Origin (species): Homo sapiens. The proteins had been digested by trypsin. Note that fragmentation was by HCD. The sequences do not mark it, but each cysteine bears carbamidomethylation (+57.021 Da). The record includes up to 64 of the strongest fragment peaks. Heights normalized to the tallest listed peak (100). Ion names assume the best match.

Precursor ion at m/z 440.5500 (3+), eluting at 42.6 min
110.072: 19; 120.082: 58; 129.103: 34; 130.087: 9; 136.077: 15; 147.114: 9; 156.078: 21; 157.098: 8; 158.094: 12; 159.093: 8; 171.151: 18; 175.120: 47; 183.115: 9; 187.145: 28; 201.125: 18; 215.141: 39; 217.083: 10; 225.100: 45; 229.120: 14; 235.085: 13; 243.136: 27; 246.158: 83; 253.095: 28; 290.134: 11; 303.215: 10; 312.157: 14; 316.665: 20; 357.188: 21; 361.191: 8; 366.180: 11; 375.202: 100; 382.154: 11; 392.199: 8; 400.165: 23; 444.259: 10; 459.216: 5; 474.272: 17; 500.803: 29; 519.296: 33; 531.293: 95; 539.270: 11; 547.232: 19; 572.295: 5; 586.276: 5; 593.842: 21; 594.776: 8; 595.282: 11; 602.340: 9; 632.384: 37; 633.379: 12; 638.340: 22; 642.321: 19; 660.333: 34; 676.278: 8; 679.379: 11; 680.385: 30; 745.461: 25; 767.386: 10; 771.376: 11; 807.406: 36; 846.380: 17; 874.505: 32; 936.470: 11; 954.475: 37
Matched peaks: 110.072 is imm H, 120.082 is imm F, 129.103 is int(GV-CO), 157.098 is int(GV), 158.094 is y1-NH3, 175.120 is y1, 201.125 is a2, 225.100 is int(N(deam)H-CO), 229.120 is b2, 246.158 is y2, 253.095 is int(N(deam)H), 357.188 is y3-H2O, 366.180 is b3, 375.202 is y3, 400.165 is int(N(deam)HF), 474.272 is y4, 531.293 is y5, 547.232 is int(N(deam)HFF), 594.776 is y10-H2O(2+), 595.282 is y10-H2O(2+) iso1, 642.321 is y6-H2O, 660.333 is y6, 807.406 is y7, 846.380 is b7, 936.470 is y8-H2O, 954.475 is y8
Shortlist:
* LN(deam)HFFEGVEAR, probability 0.90
Mods: deamidation on N2 | Chemical formula: C60H86N16O18 | Calculated monoisotopic mass: 1318.6306 Da | Share of listed intensity explained: 57% | Bonds covered: 9 of 10 | Source protein: Exocyst complex component 1 (EXOC1, Q9NV70) | Position in protein: 778-788 | Observed mass: 1318.628 Da